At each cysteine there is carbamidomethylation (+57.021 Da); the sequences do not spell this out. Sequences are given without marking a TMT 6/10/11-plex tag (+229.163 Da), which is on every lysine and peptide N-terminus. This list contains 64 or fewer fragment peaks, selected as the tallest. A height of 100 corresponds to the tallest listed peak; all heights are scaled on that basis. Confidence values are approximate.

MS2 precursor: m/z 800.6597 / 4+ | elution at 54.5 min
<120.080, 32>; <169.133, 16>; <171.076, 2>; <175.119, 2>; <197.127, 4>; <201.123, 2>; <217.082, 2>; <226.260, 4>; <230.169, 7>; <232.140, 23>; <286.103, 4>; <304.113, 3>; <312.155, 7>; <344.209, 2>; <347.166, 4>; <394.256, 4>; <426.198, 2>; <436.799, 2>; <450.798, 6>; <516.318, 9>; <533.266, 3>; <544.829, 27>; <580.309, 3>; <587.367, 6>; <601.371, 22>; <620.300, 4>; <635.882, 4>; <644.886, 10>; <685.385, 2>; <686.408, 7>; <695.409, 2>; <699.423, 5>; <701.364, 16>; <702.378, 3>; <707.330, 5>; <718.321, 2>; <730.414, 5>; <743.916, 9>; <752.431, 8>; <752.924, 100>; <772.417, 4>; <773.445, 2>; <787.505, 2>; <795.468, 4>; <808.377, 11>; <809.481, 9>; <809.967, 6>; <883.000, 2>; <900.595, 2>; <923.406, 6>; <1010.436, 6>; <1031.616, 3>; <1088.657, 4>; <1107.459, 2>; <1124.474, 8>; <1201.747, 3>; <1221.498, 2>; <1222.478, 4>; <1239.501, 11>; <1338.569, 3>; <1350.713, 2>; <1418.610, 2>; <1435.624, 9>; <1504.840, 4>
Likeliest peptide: KAELMGISTDIFPVDNSDTSSSVDGR
P(correct): 0.99
Alternatives: none
Formula: C130[13C]8H225N33[15N]2O49S | Backbone bonds with an ion: 21 of 25 | Protein: PHD finger protein 14 (PHF14, O94880) | Species: Homo sapiens | Observed mass: 3198.610 Da | Stretches of unproven order: K1-E3, I11-F12, S22-V23
Matched peaks:
120.080	imm. F
169.133	internal-PV-CO
175.119	y1
197.127	internal-PV
201.123	internal-IS
217.082	internal-TD
230.169	intact tag
232.140	y2
286.103	internal-STD-H2O
304.113	internal-STD
312.155	internal-PVD
347.166	y3
394.256	b3^2
426.198	internal-PVDN
450.798	b4^2
516.318	b5^2
533.266	y5
544.829	b6^2
601.371	b7^2
620.300	y6
635.882	b8-H2O^2
644.886	b8^2
686.408	b9-H2O^2
695.409	b9^2
707.330	y7
718.321	y14^2
743.916	b10-H2O^2
752.924	b10^2
787.505	b3
808.377	y8
883.000	b12^2
900.595	b4
923.406	y9
1010.436	y10
1088.657	b6
1107.459	y11-NH3
1124.474	y11
1221.498	y12-H2O
1222.478	y12-NH3
1239.501	y12
1338.569	y13
1418.610	y14-NH3
1435.624	y14
1504.840	b10

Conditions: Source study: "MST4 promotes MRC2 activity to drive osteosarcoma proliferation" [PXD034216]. The sample was obtained from Homo sapiens. The protein sample was treated with trypsin for digestion. Instrument and fragmentation method: Orbitrap Fusion, HCD.